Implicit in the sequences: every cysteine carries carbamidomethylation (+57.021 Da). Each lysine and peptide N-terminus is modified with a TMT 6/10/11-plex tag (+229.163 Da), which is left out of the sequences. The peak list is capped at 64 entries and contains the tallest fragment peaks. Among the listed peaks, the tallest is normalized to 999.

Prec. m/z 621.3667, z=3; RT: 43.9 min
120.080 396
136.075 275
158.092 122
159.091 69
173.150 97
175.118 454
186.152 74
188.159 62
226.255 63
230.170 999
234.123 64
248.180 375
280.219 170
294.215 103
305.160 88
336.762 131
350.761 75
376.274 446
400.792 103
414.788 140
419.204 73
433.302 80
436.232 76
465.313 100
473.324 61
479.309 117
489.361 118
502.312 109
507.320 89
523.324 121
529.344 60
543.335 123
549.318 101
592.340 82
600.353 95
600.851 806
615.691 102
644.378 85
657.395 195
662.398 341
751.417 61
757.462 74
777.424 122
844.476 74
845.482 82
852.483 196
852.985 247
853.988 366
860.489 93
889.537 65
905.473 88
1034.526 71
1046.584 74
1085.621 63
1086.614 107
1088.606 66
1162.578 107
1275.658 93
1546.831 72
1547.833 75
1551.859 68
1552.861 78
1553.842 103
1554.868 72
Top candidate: KIQEQDIINFR (prob. 0.99)
Modified residues: only the fixed ones
Calculated monoisotopic mass: 1861.0827 Da
Backbone bonds with an ion: 9 of 10
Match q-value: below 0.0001
Protein: E3 ubiquitin-protein ligase Topors (TOPORS, Q9NS56)
Protein positions: 249-259
Observed mass: 1861.078 Da
Stretches of unproven order: N9-F10
Peaks accounted for:
  175.118 y_1
  436.232 y_3
  549.318 y_4
  662.398 y_5
  777.424 y_6
  905.473 y_7
  1034.526 y_8
  1162.578 y_9
  1275.658 y_10
  294.215 b_1(2+)
  350.761 b_2(2+)
  414.788 b_3(2+)
  479.309 b_4(2+)
  543.335 b_5(2+)
  600.851 b_6(2+)
  657.395 b_7(2+)
  844.476 b_10(2+)
  158.092 y_1-NH3
  305.160 y_2-NH3
  419.204 y_3-NH3
  592.340 b_6-NH3(2+)
  615.691 prec-NH3(3+)
  120.080 Imm-F
  230.170 cleaved tag

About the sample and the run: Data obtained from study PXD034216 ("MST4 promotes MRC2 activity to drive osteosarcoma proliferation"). Sample from Homo sapiens. Sample conditions: strain: SaOS-2; material: osteosarcoma cells; tmt mix: MST4 overexpression and empty vector control, three replicates each. The peptides result from digestion with trypsin. Run on Orbitrap Fusion, fragmented with HCD.